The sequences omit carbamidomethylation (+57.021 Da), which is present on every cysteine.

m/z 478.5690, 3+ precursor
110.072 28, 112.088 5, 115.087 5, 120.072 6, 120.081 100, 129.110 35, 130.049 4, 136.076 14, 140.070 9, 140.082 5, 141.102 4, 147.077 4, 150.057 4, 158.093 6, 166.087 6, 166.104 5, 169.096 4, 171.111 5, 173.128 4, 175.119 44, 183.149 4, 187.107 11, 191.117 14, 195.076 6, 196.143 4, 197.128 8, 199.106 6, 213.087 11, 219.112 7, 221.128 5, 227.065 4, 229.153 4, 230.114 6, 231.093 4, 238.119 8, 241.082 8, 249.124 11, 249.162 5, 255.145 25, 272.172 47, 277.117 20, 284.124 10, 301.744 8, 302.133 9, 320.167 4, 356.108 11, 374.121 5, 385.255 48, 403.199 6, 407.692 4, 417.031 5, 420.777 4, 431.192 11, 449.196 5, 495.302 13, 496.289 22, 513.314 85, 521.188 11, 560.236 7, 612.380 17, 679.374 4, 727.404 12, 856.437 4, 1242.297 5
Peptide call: ETAFEEDVQLPR (confidence 99%)
Modified residues: none | Precursor mass error: +1.2 ppm | Matched intensity: 68% | Organism: Homo sapiens | Order taken from the database: E1-T2
Explained peaks: y1 at 175.12 | y2 at 272.17 | y3 at 385.26 | y4 at 513.31 | y5 at 612.38 | y6 at 727.40 | y7 at 856.44 | b2 at 231.09 | b3 at 302.13 | b4 at 449.20 | y1-NH3 at 158.09 | y2-NH3 at 255.15 | y4-H2O at 495.30 | y4-NH3 at 496.29 | b2-H2O at 213.09 | b3-H2O at 284.12 | b4-H2O at 431.19 | b5-H2O at 560.24 | int(AF-CO) at 191.12 | int(AF) at 219.11 | int(FE-CO) at 249.12 | int(FE) at 277.12 | int(EED-H2O) at 356.11 | int(EED) at 374.12 | int(FEED) at 521.19 | immonium R-NH3 at 112.09 | immonium F at 120.08

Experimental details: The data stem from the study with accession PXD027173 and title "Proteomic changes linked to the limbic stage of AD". This one is from Homo sapiens. Recorded for this sample: material: brain tissue, entorhinal cortex; clinical group: Alzheimer's disease (Braak stage III-IV); extract: NAS-d3 chemical acetylation, unenriched peptides (global proteome and acetylome). Proteins were proteolysed with trypsin. The measurements used Q Exactive HF as the mass spectrometer and HCD for fragmentation.